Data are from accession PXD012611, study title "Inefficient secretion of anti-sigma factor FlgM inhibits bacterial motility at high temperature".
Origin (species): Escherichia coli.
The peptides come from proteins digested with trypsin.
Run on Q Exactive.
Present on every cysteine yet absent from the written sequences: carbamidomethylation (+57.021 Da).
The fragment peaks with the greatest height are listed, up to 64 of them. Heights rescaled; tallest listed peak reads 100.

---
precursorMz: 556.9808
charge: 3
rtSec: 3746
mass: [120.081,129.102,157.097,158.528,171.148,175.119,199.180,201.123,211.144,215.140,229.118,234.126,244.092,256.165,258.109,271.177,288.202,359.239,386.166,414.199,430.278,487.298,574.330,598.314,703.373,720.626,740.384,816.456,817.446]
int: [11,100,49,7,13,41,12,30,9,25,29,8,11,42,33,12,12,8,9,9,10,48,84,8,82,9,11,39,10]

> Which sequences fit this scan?
- GVVVQDAALLESGAAIR (99%)

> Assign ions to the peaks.
* 129.10 = a2
* 574.33 = y6
* 703.37 = y7
* 157.10 = b2
* 487.30 = y5
* 256.17 = b3
* 175.12 = y1
* 816.46 = y8
* 258.11 = int. DAA
* 288.20 = y2
* 271.18 = y2-NH3
* 244.09 = int. QD
* 430.28 = y4
* 414.20 = int. VQDA
* 386.17 = int. QDAA
* 598.31 = b6
* 359.24 = y3

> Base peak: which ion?
Peak m/z 129.102 -> a2: the first 2 residues (GV), charge 1+, minus CO.

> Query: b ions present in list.
b2, b3 and b6.